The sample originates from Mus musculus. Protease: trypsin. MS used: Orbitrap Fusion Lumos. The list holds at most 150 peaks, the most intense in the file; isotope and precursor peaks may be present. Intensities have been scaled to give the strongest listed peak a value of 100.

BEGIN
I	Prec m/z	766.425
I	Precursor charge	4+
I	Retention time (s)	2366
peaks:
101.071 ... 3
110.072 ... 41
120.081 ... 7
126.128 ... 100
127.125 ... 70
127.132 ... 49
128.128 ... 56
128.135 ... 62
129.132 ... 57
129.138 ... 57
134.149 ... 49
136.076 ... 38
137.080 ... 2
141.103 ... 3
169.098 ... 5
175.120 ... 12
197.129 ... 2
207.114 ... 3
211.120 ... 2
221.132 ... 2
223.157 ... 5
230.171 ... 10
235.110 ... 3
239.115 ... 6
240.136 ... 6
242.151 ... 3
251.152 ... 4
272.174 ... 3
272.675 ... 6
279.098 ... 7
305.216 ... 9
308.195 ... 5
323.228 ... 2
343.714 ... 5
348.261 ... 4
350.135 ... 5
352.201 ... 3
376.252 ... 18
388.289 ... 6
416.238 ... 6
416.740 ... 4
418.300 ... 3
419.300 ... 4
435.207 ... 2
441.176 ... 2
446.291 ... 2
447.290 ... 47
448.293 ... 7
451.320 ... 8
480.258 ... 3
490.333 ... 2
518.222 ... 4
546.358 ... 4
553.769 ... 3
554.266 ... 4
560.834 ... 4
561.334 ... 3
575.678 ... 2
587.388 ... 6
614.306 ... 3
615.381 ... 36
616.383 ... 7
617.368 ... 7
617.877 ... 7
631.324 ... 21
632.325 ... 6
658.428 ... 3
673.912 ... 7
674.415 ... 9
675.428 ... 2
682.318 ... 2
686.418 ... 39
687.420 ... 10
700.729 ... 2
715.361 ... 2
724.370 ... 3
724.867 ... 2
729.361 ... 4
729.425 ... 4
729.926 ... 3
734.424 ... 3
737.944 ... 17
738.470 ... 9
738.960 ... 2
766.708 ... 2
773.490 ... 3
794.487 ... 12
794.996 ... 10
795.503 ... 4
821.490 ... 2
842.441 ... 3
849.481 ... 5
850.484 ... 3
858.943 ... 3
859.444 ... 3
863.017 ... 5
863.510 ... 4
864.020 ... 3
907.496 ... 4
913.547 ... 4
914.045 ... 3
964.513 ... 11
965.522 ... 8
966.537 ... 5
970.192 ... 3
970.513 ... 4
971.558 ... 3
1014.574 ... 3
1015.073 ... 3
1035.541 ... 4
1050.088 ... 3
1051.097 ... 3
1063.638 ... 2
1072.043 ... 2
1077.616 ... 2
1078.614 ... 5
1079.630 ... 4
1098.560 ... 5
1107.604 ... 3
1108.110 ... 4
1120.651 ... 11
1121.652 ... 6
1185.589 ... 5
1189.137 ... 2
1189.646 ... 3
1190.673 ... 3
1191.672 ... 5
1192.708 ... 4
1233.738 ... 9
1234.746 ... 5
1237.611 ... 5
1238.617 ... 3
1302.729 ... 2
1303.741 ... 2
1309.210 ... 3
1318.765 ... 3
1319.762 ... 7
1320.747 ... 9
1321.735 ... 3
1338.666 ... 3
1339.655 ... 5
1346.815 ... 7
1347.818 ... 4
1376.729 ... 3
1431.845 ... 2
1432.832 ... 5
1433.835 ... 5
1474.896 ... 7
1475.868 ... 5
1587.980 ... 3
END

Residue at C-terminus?
Arginine, R.

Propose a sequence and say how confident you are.
[+304.2071]-AAPAAYDASDTHLQILGK[+304.2071]PVMER
Confidence: high

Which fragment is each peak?
101.071 -> Q immonium | 110.072 -> H immonium | 126.128 -> reporter | 127.125 -> reporter | 127.132 -> reporter | 128.128 -> reporter | 128.135 -> reporter | 129.132 -> reporter | 129.138 -> reporter | 134.149 -> reporter | 136.076 -> Y immonium | 137.080 -> Y immonium 13C | 141.103 -> AP-CO internal | 169.098 -> AP internal | 175.120 -> y1 | 197.129 -> PV internal | 207.114 -> AY-CO internal | 211.120 -> TH-CO internal | 223.157 -> HL-CO internal | 235.110 -> AY internal | 239.115 -> TH internal | 240.136 -> APA internal | 242.151 -> LQ internal | 251.152 -> HL internal | 279.098 -> YD internal | 305.216 -> whole tag | 348.261 -> a1 | 350.135 -> AYD internal | 352.201 -> THL internal | 376.252 -> b1 | 419.300 -> a2 | 435.207 -> y3 | 441.176 -> SDTH internal | 447.290 -> b2 | 448.293 -> b2 13C | 480.258 -> THLQ internal | 490.333 -> GK[+304.2071] internal | 560.834 -> y7^2+ | 561.334 -> y7^2+ 13C | 575.678 -> y12^3+ | 587.388 -> a4 | 614.306 -> y5-NH3 | 615.381 -> b4 | 616.383 -> b4 13C | 617.368 -> y8^2+ | 631.324 -> y5 | 632.325 -> y5 13C | 658.428 -> a5 | 673.912 -> y9^2+ | 674.415 -> y9^2+ 13C | 686.418 -> b5 | 687.420 -> b5 13C | 729.361 -> b12-H2O^2+ | 729.425 -> y10-NH3^2+ | 729.926 -> y10-NH3^2+ 13C | 737.944 -> y10^2+ | 794.487 -> y11^2+ | 794.996 -> y11^2+ 13C | 795.503 -> y11^2+ 13C2 | 821.490 -> a6 | 849.481 -> b6 | 850.484 -> b6 13C | 858.943 -> b14^2+ | 859.444 -> b14^2+ 13C | 863.017 -> y12^2+ | 863.510 -> y12^2+ 13C | 864.020 -> y12^2+ 13C2 | 913.547 -> y13^2+ | 914.045 -> y13^2+ 13C | 964.513 -> b7 | 965.522 -> b7 13C | 1014.574 -> y15^2+ | 1015.073 -> y15^2+ 13C | 1035.541 -> b8 | 1050.088 -> y16^2+ | 1063.638 -> y6 | 1107.604 -> y17^2+ | 1108.110 -> y17^2+ 13C | 1120.651 -> y7 | 1121.652 -> y7 13C | 1189.137 -> y18^2+ | 1189.646 -> y18^2+ 13C | 1233.738 -> y8 | 1234.746 -> y8 13C | 1237.611 -> b10 | 1238.617 -> b10 13C | 1338.666 -> b11 | 1346.815 -> y9 | 1347.818 -> y9 13C | 1474.896 -> y10 | 1587.980 -> y11